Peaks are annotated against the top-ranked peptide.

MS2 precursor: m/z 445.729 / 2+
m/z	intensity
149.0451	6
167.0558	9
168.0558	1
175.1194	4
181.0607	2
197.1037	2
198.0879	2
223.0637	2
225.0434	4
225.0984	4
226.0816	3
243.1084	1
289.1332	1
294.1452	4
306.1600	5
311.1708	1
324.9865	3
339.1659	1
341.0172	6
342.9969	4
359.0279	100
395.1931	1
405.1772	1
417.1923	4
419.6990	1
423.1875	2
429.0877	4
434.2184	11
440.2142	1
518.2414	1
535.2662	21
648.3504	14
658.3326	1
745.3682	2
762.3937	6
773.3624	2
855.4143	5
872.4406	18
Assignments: 175.1194 (y1); 306.1600 (y2); 434.2184 (y3); 535.2662 (y4); 648.3504 (y5); 762.3937 (y6); 243.1084 (b2); 289.1332 (y2-NH3); 417.1923 (y3-NH3); 518.2414 (y4-NH3); 745.3682 (y6-NH3); 225.0984 (b2-H2O); 226.0816 (b2-NH3); 339.1659 (b3-NH3); 440.2142 (b4-NH3)
Call: QNLTQMR (firm, 99%)
Chemical formula: C35H63N13O12S
Theoretical neutral mass: 889.4440 Da
Matched intensity: 30%
Protein: RING-type E3 ubiquitin transferase (LOC113492044, A0A7E5VA21)
Location: 58-64
Protein's organism: Trichoplusia ni
Observed mass: 889.443 Da

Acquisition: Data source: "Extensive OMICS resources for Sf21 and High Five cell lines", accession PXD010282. The study covers Spodoptera frugiperda and Trichoplusia ni. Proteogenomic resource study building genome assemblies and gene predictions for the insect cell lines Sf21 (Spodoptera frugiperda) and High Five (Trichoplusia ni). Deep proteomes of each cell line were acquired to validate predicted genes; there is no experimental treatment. Experimental condition: strain: High Five; material: cells; extract: tryptic peptides, high pH reversed-phase prefractionated; method: MaxQuant Andromeda peak list, HCD FTMS. Proteins were subjected to digestion with trypsin. Processing: isotope clusters collapsed and converted to charge 1; other peaks left as measured.